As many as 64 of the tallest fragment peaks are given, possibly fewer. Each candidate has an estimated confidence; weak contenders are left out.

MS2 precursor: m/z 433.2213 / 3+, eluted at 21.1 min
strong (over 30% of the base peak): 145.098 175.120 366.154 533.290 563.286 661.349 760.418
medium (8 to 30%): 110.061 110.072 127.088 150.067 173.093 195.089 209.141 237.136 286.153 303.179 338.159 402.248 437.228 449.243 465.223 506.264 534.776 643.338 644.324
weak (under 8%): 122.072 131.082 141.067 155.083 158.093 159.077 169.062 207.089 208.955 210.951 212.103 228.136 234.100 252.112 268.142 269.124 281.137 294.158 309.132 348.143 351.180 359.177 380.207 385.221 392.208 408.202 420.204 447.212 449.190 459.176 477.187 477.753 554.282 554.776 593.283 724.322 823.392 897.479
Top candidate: ATGGGGHVQMVQR
Match confidence: 0.99
Other contenders: none found
PTMs: none
Precursor error: +4.9 ppm
Fragment assignments: 661.349 [y5] | 760.418 [y6] | 533.290 [y4] | 145.098 [a2] | 563.286 [y11++] | 175.120 [y1] | 173.093 [b2] | 644.324 [y5-NH3] | 110.072 [Imm-H] | 402.248 [y3] | 303.179 [y2] | 534.776 [y10++] | 449.243 [y7++] | 286.153 [y2-NH3] | 195.089 [internal GH] | 237.136 [internal HV] | 209.141 [internal HV-CO] | 506.264 [y9++] | 309.132 [internal GGGH] | 155.083 [b2-H2O] | 897.479 [y7] | 228.136 [internal VQ] | 252.112 [internal GGH] | 554.776 [y11-NH3++] | 359.177 [internal VQM] | 477.753 [y8++] | 212.103 [b3-H2O] | 141.067 [internal TG-H2O] | 351.180 [internal GGHV] | 158.093 [y1-NH3] | 159.077 [internal TG] | 131.082 [internal TG-CO] | 269.124 [b4-H2O] | 294.158 [internal GHV] | 385.221 [y3-NH3]

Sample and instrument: Species: Homo sapiens. For these spectra the fragmentation method was HCD.